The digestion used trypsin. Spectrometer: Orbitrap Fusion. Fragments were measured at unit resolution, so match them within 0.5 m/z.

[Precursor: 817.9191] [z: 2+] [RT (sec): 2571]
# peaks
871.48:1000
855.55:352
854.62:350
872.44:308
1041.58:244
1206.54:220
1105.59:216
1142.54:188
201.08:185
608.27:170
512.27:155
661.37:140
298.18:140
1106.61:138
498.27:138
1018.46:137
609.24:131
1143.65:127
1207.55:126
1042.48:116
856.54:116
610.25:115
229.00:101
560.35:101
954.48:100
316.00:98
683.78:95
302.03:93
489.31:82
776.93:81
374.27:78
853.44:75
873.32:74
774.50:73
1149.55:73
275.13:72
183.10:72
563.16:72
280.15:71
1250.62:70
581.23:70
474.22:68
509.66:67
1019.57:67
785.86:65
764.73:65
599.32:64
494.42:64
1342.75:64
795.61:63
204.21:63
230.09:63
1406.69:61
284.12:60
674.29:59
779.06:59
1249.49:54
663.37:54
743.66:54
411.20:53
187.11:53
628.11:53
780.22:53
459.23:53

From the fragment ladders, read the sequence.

Since the precursor at m/z 817.9191 has charge 2+, its neutral mass is 1633.824 Da.

y ladder (C-terminus first), start = water + proton (19.018):
y2 204.21: +185.19 = perhaps A + N, or G + K/Q (order unknown)
y3 275.13: +70.92 = A
y4 374.27: +99.14 = V
y5 489.31: +115.04 = D
y6 560.35: +71.04 = A
y7 661.37: +101.02 = T
y8 774.50: +113.13 = L/I
y9 871.48: +96.98 = P
y10 1018.46: +146.98 = possibly F, or M(+15.99)
y11 1105.59: +87.13 = S
y12 1206.54: +100.95 = T
y14 1406.69: +200.15 = perhaps A + E, or L/I + S, or T + V (order unknown)
Final y -> MH+: 228.14 = perhaps D + L/I, or E + V, or M + P, or N + N (order unknown)

The b series is read from the N-terminus and starts from a proton (1.007):
b2 229.00: +227.99 = perhaps D + L/I, or E + V, or M + P, or N + N (order unknown)
b3 316.00: +87.00 = S

The complement of y 1206.54 lies 113.30 from b 316.00: L/I

So far the sequence reads [gap 227.99]SLTS[gap 146.98]PLTADVA[gap 185.19], with masses in place of the unread parts. Each L may be isoleucine.

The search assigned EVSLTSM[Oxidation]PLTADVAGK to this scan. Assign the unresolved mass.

Gap 227.99 -> EV (228.111)
Gap 146.98 -> M[Oxidation] (147.035)
Gap 185.19 -> GK (185.116)
The whole peptide comes to 1633.823 Da, against 1633.824 measured.

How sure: 0.99
What each peak is: 187.11 -> y2-NH3; 201.08 -> a2; 204.21 -> y2; 229.00 -> b2; 275.13 -> y3; 298.18 -> b3-H2O; 316.00 -> b3; 374.27 -> y4; 411.20 -> b4-H2O; 489.31 -> y5; 512.27 -> b5-H2O; 560.35 -> y6; 599.32 -> b6-H2O; 661.37 -> y7; 774.50 -> y8; 853.44 -> y9-H2O; 871.48 -> y9; 872.44 -> y9 M+1; 1018.46 -> y10; 1019.57 -> y10 M+1; 1105.59 -> y11; 1106.61 -> y11 M+1; 1206.54 -> y12; 1207.55 -> y12 M+1; 1342.75 -> b13-H2O; 1406.69 -> y14